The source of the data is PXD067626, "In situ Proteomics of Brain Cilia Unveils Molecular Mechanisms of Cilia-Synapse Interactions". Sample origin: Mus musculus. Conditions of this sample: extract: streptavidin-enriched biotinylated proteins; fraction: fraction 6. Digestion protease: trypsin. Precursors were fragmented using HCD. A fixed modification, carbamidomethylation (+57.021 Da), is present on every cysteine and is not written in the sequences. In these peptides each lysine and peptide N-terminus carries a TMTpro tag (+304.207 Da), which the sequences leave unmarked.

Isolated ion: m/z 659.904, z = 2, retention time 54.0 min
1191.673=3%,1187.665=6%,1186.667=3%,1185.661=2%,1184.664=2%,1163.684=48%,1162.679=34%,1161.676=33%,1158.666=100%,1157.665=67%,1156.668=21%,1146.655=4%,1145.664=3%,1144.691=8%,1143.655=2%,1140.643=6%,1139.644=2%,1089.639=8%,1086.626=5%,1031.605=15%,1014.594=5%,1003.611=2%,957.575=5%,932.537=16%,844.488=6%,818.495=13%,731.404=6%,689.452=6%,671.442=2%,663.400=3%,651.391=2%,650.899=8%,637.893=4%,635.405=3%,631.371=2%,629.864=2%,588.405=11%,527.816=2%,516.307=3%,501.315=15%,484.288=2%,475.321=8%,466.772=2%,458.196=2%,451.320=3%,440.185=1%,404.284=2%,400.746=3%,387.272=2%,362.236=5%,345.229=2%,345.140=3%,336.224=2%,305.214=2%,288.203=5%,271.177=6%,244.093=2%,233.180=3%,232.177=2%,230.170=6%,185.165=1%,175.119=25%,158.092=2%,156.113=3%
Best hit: GLITENVIR
Conf.: 0.99
Runners-up: none close
Formula: C52[13C]7H104N14[15N]2O17; Theoretical neutral mass: 1317.7941 Da; Bond coverage: 8 of 8; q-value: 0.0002; Source protein: F-box only protein 10 (Fbxo10, Q7TQF2); Protein positions: 585-593; Organism: Mus musculus; Observed mass: 1317.793 Da
Ions assigned: 175.119 -> y1, 932.537 -> b6, 1031.605 -> b7, 501.315 -> y4, 818.495 -> b5, 588.405 -> b3, 650.899 -> prec-H2O^2, 1144.691 -> b8, 475.321 -> b2, 271.177 -> y2-NH3, 689.452 -> b4, 731.404 -> y6, 844.488 -> y7, 288.203 -> y2, 957.575 -> y8, 362.236 -> b1, 345.140 -> internal TEN, 484.288 -> y4-NH3, 158.092 -> y1-NH3, 671.442 -> b4-H2O, 1003.611 -> a7, 305.214 -> whole tag, 651.391 -> prec-NH3^2, 387.272 -> y3